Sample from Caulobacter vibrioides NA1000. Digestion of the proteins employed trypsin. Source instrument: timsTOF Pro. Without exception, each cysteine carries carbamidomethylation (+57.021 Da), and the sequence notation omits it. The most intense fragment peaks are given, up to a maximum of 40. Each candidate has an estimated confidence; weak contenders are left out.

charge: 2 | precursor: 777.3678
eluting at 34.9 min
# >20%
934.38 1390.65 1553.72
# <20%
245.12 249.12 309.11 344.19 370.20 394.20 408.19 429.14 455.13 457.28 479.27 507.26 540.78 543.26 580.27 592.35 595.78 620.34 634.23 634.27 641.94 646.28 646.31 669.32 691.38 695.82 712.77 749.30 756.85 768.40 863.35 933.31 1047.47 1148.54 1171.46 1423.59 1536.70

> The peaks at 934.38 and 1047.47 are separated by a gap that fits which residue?
The gap amounts to 113.09; the matching residue is leucine or isoleucine (L/I) at residue mass 113.08.

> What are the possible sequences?
YPFVLANDDTQDR 0.99

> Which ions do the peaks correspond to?
  408.19 b3
  457.28 int. PFVL
  507.26 b4
  592.35 a5
  620.34 b5
  634.27 y5
  691.38 b6
  695.82 y12++
  749.30 y6
  863.35 y7
  934.38 y8
  1047.47 y9
  1390.65 y12
  1553.72 precursor

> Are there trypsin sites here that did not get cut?
No missed sites.